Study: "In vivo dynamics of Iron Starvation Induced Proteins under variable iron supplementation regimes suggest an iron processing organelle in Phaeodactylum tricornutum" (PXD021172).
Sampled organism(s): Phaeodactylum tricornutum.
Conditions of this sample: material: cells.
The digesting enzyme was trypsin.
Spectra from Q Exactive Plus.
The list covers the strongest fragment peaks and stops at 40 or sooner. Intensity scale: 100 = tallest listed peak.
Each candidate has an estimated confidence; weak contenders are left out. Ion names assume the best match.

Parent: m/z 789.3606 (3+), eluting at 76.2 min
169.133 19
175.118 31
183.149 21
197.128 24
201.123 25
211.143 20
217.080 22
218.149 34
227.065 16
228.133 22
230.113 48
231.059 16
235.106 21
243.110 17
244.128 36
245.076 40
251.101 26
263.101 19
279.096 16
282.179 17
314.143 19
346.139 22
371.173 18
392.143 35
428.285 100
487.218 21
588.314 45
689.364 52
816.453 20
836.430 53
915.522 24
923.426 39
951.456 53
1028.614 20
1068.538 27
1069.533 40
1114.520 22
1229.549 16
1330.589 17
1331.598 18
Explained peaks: 218.149: y2 +AK | 428.285: y4 +PL | 588.314: y5 +C[Carbamidomethyl] | 689.364: y6 +T | 836.430: y7 +F | 951.456: y8 +D | 1114.520: y9 +Y | 1229.549: y10 +D | 1330.589: y11 +T | 245.076: b2 +ED | 392.143: b3 +F | 201.123: y2-NH3 | 227.065: b2-H2O | 487.218: b4-H2O | 217.080: a2 | 183.149: internal PL-CO | 211.143: internal PL | 235.106: internal DF-CO | 243.110: internal QN | 251.101: internal DY-CO | 263.101: internal DF | 279.096: internal DY | 282.179: internal PLA | 314.143: internal AQN | 371.173: internal C[Carbamidomethyl]PL | 1331.598: y11 iso1
Peptide call: EDFLAQNAFTDYDFTC[Carbamidomethyl]PLAK, almost certain, 99%
Mods: carbamidomethylation on C16 | Formula: C107H152N24O35S | Monoisotopic mass: 2365.0573 Da | Matched intensity: 66% | Bonds covered: 11 of 19 | Organism: Phaeodactylum tricornutum | Precursor neutral mass: 2365.060 Da | Order taken from the database: E1-D2, L4-F9, P17-L18, A19-K20